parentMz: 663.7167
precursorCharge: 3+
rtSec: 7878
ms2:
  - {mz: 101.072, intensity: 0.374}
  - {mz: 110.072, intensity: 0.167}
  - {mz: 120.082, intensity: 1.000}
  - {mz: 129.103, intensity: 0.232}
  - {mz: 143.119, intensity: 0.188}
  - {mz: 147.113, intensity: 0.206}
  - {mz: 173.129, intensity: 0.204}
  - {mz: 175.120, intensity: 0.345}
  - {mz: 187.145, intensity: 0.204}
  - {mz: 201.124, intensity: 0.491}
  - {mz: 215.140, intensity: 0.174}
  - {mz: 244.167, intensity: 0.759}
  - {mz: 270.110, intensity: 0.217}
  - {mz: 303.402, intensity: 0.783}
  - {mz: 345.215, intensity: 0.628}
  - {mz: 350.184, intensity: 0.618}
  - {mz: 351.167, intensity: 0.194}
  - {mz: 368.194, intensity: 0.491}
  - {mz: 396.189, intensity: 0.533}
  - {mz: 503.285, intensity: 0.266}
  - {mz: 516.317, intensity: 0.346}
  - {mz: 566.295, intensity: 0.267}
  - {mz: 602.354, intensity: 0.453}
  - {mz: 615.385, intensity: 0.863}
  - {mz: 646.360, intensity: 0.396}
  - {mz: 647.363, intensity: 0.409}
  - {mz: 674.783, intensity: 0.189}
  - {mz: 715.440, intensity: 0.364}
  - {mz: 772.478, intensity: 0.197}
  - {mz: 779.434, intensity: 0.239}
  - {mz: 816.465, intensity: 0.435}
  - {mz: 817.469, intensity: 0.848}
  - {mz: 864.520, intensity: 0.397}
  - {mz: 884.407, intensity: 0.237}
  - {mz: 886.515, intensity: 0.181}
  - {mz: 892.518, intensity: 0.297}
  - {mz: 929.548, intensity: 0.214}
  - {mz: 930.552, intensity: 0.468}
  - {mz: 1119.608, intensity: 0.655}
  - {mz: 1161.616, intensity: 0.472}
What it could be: no reliable match

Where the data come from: The sample comes from Drosophila melanogaster. For digestion, trypsin was used. The fragments were produced by HCD.